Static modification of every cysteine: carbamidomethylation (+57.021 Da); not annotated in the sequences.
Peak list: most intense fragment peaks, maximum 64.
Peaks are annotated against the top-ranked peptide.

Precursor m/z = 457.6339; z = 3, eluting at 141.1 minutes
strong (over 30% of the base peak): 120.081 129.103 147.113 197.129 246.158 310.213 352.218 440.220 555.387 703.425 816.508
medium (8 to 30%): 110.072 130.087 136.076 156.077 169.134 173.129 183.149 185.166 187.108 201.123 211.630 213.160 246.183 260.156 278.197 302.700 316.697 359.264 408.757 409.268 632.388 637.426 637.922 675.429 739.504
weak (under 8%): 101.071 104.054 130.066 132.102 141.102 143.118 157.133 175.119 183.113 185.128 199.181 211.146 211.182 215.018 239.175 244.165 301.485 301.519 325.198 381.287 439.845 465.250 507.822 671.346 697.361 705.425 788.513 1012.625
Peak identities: y1 +K 147.113 | y2 +V 246.183 | y3 +I 359.264 | y5 +PV 555.387 | y5++ 278.197 | y7 +AL 739.504 | y12++ 637.426 | b3 +PAR 325.198 | b4++ +P 211.630 | b5++ +P 260.156 | b6 +L 632.388 | b6++ 316.697 | b7 +A 703.425 | b7++ 352.218 | b8 +L 816.508 | b8++ 408.757 | b10 +PV 1012.625 | y1-H2O 129.103 | y1-NH3 130.087 | a2 141.102 | a7 675.429 | a8 788.513 | int LA-CO 157.133 | int PV-CO 169.134 | int PL-CO 183.149 | int LA 185.128 | int VI-CO 185.166 | int PV 197.129 | int PL 211.146 | int VI 213.160 | int LPV 310.213 | y12++ iso1 637.922
Suggested sequence: PARPPLALPVIVK
How sure: near certain, 99%
Formula: C66H115N17O14 | Theoretical neutral mass: 1369.8809 Da | Error: -0.8 ppm | Explained intensity: 66% | Bond coverage: 10 of 12 | Observed mass: 1369.880 Da | Specificity: one end was not made by the enzyme

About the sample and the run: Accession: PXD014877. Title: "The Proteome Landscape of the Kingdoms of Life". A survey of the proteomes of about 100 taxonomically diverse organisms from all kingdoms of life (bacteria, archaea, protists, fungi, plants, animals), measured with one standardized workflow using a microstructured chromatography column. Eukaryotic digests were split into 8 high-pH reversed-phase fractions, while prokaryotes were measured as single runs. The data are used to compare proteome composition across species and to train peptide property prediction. Recorded for this sample: organism: Gallus gallus; fraction: high-pH fraction 7. Digestion was done with trypsin. Instrument and fragmentation method: Q Exactive, HCD.